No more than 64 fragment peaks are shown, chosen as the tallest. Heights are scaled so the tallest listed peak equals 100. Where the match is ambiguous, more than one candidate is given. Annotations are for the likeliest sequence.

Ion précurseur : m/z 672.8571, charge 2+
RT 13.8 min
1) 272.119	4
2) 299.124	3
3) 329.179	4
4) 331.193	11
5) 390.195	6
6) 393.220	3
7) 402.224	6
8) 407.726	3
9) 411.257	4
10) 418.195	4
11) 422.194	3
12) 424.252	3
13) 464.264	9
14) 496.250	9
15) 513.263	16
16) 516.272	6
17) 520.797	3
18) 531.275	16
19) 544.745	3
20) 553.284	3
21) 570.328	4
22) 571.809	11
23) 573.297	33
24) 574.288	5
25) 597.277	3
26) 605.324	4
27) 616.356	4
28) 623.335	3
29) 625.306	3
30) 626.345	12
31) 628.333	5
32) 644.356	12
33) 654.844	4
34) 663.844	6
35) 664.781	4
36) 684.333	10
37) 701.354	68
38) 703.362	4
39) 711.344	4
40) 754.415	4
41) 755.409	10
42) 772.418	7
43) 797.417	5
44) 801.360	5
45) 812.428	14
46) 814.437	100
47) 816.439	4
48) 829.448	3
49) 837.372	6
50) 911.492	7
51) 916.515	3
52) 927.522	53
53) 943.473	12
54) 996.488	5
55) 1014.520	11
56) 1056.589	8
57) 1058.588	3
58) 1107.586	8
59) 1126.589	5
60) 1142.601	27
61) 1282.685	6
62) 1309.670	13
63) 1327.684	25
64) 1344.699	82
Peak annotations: y3 331.193, y5 516.272, y6 573.297, y7 701.354, y8 814.437, y8++ 407.726, y9 927.522, y9++ 464.264, y11 1142.601, y11++ 571.809, b4 418.195, b5 531.275, b6 644.356, b7 772.418, b8 829.448, b9 943.473, b10 1014.520, y7-NH3 684.333, y8-NH3 797.417, b3-H2O 272.119, b5-H2O 513.263, b6-H2O 626.345, b7-H2O 754.415, b8-NH3 812.428, a4 390.195, prec-H2O++ 663.844, prec 1344.699, int(SQL) 329.179
Possible identities:
  TTSQLLQGNAPSK (near certain)
Elemental formula: C56H97N17O21 | Monoisotopic mass: 1343.7045 Da | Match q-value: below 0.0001 | Observed mass: 1343.700 Da | Order taken from the database: S3-Q4, P11-K13

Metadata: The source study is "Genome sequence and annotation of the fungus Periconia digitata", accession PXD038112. Sample organism: Periconia digitata. Sample conditions: strain: Y3 (CNCM I-4278); material: mycelium. Proteins were subjected to digestion with trypsin. Data acquired on timsTOF Pro.